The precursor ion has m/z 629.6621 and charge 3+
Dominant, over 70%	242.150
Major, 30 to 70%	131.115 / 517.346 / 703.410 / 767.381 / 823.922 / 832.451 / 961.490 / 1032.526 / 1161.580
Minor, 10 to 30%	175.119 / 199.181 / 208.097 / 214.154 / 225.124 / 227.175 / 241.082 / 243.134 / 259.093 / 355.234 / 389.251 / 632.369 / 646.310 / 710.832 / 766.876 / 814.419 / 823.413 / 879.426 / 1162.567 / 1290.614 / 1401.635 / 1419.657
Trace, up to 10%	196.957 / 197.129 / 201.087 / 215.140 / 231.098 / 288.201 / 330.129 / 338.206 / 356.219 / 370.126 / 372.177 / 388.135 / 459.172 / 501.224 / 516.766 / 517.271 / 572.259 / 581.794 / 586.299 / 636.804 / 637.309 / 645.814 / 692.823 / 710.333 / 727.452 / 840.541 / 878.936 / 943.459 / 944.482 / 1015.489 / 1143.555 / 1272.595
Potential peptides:
1) LQLLEEEAEEADKTLR | 99%
Mods: none; Precursor mass error: +0.6 ppm; Cleavages seen: 14 of 15; Protein: Tropomyosin (SMACR_07536, A0A8S9A0W7); Taxon: Sordaria macrospora
Peak identities: y1 = 175.119, int. TL-H2O = 197.129, int. LL-CO = 199.181, int. EA = 201.087, a2 = 214.154, int. TL = 215.140, b2-NH3 = 225.124, int. LL = 227.175, int. EE-CO = 231.098, int. EE-H2O = 241.082, b2 = 242.150, int. LE = 243.134, int. EE = 259.093, y2 = 288.201, int. EEA = 330.129, b3-NH3 = 338.206, b3 = 355.234, int. LLE = 356.219, int. EEE-H2O = 370.126, int. LEE = 372.177, int. EEE = 388.135, y3 = 389.251, int. EEEA = 459.172, y9^2 = 516.766, y4 = 517.346, y5 = 632.369, y11-H2O^2 = 636.804, y11^2 = 645.814, y6 = 703.410, y12^2 = 710.333, y13^2 = 766.876, y14-H2O^2 = 814.419, y14^2 = 823.413, y7 = 832.451, y15-NH3^2 = 878.936, y8-NH3 = 944.482, y8 = 961.490, y9-NH3 = 1015.489, y9 = 1032.526, y10-H2O = 1143.555, y10 = 1161.580, y11-H2O = 1272.595, y11 = 1290.614, y12-H2O = 1401.635, y12 = 1419.657

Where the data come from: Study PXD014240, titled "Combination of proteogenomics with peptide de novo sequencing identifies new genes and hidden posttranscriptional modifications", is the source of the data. The origin of the sample is Sordaria macrospora. Recorded for this sample: strain: R19027 (wild type); genotype: wild type; genome: PRJNA391581; material: mycelium; time: 7 days; medium: BMM liquid medium; method: trypsin digestion, pH 8. Peptides were produced with trypsin as the protease.